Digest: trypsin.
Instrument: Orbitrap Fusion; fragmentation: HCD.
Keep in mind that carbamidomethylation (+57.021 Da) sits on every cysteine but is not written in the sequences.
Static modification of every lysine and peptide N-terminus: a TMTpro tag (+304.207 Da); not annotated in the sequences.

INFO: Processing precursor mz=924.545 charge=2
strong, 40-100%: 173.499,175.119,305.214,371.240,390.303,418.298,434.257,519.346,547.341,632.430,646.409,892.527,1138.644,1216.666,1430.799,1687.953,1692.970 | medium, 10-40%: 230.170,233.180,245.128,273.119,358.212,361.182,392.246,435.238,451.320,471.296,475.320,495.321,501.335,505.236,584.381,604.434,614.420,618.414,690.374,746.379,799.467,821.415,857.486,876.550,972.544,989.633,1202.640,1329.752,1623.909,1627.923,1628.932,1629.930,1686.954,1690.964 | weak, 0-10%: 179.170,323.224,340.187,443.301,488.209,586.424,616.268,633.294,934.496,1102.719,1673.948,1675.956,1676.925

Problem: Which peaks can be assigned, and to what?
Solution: y1 +R 175.119; y3 +AD 361.182; y5 +GS 505.236; y6 +Q 633.294; y7 +L 746.379; y9 +LL 972.544; y11 +PF 1216.666; y12 +L 1329.752; y13 +T 1430.799; b1 +L 418.298; b2 +T 519.346; b3 +L 632.430; b5 +PF 876.550; b6 +L 989.633; b7 +L 1102.719; y2-17 273.119; y5-17 488.209; y6-17 616.268; b2-18 501.335; b3-18 614.420; a1 390.303; a3 604.434; PF internal 245.128; LPF internal 358.212; LPFL internal 471.296; PFLLL internal 584.381; whole tag 305.214

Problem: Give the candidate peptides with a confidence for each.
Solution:
#1 LTLPFLLLQGSADR (99%)

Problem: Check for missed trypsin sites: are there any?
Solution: No, none.

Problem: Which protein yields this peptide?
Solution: Monoglyceride lipase (Mgll, Q8R431), residues 227 to 240.

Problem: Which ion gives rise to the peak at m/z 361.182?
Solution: Ion: y3. m/z: 361.182. Corresponds to the last 3 residues (ADR), charge 1+.